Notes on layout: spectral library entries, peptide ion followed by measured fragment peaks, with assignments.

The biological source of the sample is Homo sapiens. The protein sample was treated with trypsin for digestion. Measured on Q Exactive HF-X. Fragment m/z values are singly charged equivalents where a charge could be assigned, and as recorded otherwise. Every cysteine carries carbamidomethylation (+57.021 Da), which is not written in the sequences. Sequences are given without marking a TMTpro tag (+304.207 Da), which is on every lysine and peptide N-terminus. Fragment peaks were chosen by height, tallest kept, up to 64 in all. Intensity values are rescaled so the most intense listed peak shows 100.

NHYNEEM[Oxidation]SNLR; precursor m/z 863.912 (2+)
110.072	5	imm H
110.190	2	?
112.087	4	imm R-NH3
175.119	17	y1
176.520	2	?
185.986	2	?
209.786	13	?
209.794	3	?
213.075	2	?
229.545	2	?
230.170	6	?
233.180	3	?
271.176	3	y2-NH3
288.203	3	y2
300.436	2	?
300.447	4	?
322.242	3	?
356.040	2	?
391.264	3	a1
402.246	6	y3
411.895	2	?
419.257	14	b1
472.252	3	y4-NH3
489.279	9	y4
497.246	3	?
497.996	2	?
528.323	6	a2
546.761	7	?
556.317	11	b2
561.248	3	?
572.315	10	y5-CH4SO
609.020	2	?
691.386	3	a3
702.360	3	b3-NH3
719.381	6	b3
796.895	6	?
814.892	3	?
823.408	6	?
823.901	12	?
830.401	3	y7-CH4SO
834.422	2	?
847.454	3	?
852.697	3	?
922.827	2	?
938.906	2	?
945.446	7	b5-NH3
963.471	6	?
1046.497	3	?
1091.511	6	b6
1107.507	16	y9-CH4SO
1245.568	11	?
1413.625	2	?
1485.655	15	?
1490.672	22	?
1502.681	90	?
1507.695	100	?
1549.661	3	?
1573.687	3	?
1577.781	7	?
1663.818	96	?
Estimated confidence: 0.99